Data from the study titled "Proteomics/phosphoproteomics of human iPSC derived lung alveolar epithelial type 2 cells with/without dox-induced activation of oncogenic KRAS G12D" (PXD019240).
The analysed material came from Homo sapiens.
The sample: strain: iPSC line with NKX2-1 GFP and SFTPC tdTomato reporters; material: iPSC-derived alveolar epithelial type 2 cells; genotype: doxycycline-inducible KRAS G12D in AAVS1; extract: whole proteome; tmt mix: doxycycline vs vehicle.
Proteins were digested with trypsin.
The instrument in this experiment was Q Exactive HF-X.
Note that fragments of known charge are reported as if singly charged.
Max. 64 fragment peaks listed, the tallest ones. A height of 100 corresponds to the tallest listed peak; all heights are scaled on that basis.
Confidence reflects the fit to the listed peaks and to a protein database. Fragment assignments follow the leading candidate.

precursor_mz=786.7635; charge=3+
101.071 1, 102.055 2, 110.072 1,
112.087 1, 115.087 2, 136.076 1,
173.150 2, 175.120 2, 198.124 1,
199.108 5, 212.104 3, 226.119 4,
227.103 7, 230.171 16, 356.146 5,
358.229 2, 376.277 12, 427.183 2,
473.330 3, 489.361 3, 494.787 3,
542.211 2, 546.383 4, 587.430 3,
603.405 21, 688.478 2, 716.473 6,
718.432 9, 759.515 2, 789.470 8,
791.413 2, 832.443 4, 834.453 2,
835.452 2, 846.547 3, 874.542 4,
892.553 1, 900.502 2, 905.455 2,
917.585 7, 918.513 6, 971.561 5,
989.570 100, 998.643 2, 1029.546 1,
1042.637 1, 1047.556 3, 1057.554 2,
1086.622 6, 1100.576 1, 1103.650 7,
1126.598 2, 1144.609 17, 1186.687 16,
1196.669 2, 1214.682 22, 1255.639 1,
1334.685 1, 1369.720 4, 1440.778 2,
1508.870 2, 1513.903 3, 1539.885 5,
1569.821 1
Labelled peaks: 101.071 = imm. Q, 102.055 = imm. E, 198.124 = PQ-CO internal, 199.108 = PE-CO internal, 226.119 = PQ internal, 227.103 = PE internal, 230.171 = whole tag, 356.146 = PEE internal, 376.277 = y1, 427.183 = PEEA internal, 489.361 = y2, 542.211 = PEEAD internal, 546.383 = y3, 587.430 = b1, 603.405 = y4, 688.478 = a2, 716.473 = b2, 718.432 = y5, 759.515 = a3, 789.470 = y6, 846.547 = a4, 874.542 = b4, 900.502 = y7-H2O, 918.513 = y7, 971.561 = b5-H2O, 989.570 = b5, 1029.546 = y8-H2O, 1047.556 = y8, 1086.622 = b6, 1126.598 = y9-H2O, 1144.609 = y9, 1186.687 = a7, 1196.669 = b7-H2O, 1214.682 = b7, 1255.639 = y10-NH3, 1369.720 = y11, 1440.778 = b9, 1569.821 = b10
Proposed peptides:
* [TMT6plex]-K[TMT6plex]EASDPQPEEADGGLK[TMT6plex] 0.99
Modified residues: a TMT 6/10/11-plex tag on the N-terminus, a TMT 6/10/11-plex tag on K1 and a TMT 6/10/11-plex tag on K16 | Calculated monoisotopic mass: 2357.2683 Da | Explained intensity: 83% | Bond coverage: 14 of 15 | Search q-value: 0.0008 | Species: Homo sapiens | Neutral mass: 2357.269 Da